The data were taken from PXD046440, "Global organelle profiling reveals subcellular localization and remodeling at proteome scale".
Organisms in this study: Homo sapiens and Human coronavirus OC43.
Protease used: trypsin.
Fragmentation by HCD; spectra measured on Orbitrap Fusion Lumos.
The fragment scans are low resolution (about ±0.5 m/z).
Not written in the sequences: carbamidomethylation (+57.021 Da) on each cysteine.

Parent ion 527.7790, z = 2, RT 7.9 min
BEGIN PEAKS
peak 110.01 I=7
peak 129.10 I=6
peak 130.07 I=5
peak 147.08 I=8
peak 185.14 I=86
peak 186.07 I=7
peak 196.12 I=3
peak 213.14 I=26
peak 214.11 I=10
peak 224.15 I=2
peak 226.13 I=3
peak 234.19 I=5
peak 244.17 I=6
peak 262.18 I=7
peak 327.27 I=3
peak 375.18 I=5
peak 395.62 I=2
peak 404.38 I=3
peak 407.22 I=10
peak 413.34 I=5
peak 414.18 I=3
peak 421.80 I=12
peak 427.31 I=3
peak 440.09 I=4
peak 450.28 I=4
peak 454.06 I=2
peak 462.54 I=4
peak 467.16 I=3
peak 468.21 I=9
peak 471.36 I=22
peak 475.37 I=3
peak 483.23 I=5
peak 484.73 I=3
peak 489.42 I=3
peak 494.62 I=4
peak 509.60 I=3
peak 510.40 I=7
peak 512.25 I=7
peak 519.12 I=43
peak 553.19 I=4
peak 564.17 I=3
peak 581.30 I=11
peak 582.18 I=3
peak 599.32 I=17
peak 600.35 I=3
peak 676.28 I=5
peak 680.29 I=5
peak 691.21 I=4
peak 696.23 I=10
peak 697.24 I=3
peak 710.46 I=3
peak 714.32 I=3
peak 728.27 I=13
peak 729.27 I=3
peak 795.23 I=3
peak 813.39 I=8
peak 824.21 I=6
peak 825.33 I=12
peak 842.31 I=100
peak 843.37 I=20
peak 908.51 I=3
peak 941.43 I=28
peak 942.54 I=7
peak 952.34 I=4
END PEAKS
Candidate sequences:
1. IVNESHLDK: confident, 99%
PTMs: none
Calculated mass: 1053.5455 Da
Bonds covered: 8 of 8
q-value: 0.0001
Source protein: Centriolar coiled-coil protein of 110 kDa (CCP110, O43303)
Residues: 255-263
Taxon: Homo sapiens
Order taken from the database: none
Peak labels: 842.31: y(7), 185.14: a(2), 519.12: p-H2O++, 941.43: y(8), 213.14: b(2), 471.36: y(8)++, 843.37: y(7) isotope, 599.32: y(5), 728.27: y(6), 825.33: y(7)-NH3, 421.80: y(7)++, 581.30: y(5)-H2O, 147.08: y(1), 512.25: y(4), 110.01: immonium H, 942.54: y(8) isotope, 262.18: y(2), 244.17: y(2)-H2O, 129.10: y(1)-H2O, 375.18: y(3), 680.29: b(6), 327.27: b(3), 729.27: y(6) isotope, 600.35: y(5) isotope, 908.51: b(8)